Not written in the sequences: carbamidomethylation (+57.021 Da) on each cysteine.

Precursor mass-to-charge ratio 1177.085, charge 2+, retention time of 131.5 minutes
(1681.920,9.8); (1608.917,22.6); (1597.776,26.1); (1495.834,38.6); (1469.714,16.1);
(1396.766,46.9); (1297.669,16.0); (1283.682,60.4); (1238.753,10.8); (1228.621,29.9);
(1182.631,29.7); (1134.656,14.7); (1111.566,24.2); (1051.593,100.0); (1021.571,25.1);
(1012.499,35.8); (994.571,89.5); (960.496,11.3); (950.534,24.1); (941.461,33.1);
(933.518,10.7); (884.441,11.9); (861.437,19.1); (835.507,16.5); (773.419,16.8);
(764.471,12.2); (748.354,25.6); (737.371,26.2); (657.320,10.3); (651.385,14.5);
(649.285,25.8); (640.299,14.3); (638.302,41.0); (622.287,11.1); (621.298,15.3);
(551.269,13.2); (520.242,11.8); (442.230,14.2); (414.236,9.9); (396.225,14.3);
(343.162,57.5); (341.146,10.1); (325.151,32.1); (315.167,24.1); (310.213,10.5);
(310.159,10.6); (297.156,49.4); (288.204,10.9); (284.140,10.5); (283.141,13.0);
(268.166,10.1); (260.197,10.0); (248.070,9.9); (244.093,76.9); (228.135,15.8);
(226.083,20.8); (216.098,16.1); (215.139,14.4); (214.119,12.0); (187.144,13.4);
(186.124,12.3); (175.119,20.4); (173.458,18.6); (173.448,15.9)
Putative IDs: {"ENVVNTVGAGDSVVAGFVSCMLK": "very strong, 99%"}
Intensity explained: 34%; Bond coverage: 14 of 22; From protein: 1-phosphofructokinase (pfkB, D5RB97); Protein positions: 246-268; Protein's organism: Fusobacterium nucleatum
Peak labels:
216.098 → a2
226.083 → b2-H2O
228.135 → VGA internal
244.093 → b2
260.197 → y2
315.167 → a3
325.151 → b3-H2O
343.162 → b3
414.236 → a4
442.230 → b4
551.269 → y4
638.302 → y5
640.299 → b6-NH3
657.320 → b6
737.371 → y6
884.441 → b9
1012.499 → y9
1111.566 → y10
1297.669 → y12
1469.714 → b16
1597.776 → y16

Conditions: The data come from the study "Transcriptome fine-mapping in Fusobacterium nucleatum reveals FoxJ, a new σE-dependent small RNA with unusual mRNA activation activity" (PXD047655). Biological source: Fusobacterium nucleatum subsp. nucleatum ATCC 23726. Recorded for this sample: strain: ATCC 23726; material: cells; genome: NZ_CP028109.1. The protease here was trypsin. MS instrument: Orbitrap Fusion | fragmentation: HCD.